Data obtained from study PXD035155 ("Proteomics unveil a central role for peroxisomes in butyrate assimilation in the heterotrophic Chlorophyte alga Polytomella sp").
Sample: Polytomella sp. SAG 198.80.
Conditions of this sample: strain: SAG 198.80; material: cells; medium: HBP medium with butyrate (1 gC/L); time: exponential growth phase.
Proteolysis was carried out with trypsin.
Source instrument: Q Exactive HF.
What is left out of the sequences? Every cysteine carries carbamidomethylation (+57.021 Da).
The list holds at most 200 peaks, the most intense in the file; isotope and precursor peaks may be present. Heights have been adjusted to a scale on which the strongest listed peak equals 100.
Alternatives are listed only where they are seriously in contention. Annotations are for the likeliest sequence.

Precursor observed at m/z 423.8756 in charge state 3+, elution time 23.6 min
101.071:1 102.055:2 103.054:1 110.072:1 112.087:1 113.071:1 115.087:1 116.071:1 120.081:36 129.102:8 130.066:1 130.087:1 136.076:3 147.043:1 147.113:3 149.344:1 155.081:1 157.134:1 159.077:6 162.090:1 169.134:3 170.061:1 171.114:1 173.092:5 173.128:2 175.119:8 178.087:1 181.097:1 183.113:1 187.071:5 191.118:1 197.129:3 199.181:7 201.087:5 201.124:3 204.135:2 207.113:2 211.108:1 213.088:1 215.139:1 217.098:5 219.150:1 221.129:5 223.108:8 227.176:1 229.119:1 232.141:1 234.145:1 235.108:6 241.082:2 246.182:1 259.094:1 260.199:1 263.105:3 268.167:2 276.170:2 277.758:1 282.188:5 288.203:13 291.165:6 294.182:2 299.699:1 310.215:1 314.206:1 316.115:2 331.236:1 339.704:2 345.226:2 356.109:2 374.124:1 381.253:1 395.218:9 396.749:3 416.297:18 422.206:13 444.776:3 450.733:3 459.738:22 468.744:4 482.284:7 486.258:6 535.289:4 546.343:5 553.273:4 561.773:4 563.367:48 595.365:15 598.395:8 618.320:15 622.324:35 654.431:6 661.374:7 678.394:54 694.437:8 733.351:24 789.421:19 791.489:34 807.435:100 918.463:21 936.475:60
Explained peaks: 102.06 [imm(E)] | 112.09 [imm(R-NH3)] | 120.08 [imm(F)] | 159.08 [DA-CO internal] | 173.09 [AE-CO internal] | 175.12 [y1] | 187.07 [DA internal] | 201.09 [AE internal] | 235.11 [a2] | 241.08 [EE-H2O internal] | 259.09 [EE internal] | 263.11 [b2] | 276.17 [FK internal] | 282.19 [y4++] | 288.20 [y2] | 316.12 [DAE internal] | 339.70 [y5++] | 395.22 [y6-H2O++] | 416.30 [y3] | 459.74 [y7-H2O++] | 468.74 [y7++] | 546.34 [y4-NH3] | 561.77 [y9++] | 563.37 [y4] | 661.37 [y5-NH3] | 678.39 [y5] | 789.42 [y6-H2O] | 807.44 [y6] | 918.46 [y7-H2O] | 936.48 [y7]
Putative IDs:
1. FDAEEDFKLR	99%
Modifications: none; Molecular formula: C57H84N14O19; Error: +1.0 ppm; Matched intensity: 62%; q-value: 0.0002; Source protein: arginine--tRNA ligase (PPAR00522_LOCUS6574, A0A6U0UU46); Neutral mass: 1268.605 Da; Order taken from the database: none
Likely interfering peptide: SYQPPVIHLGR, charge 3, m/z 422.90; its peaks: 232.14 [y2] | 345.23 [y3] | 482.28 [y4] | 595.37 [y5] | 694.44 [y6] | 791.49 [y7]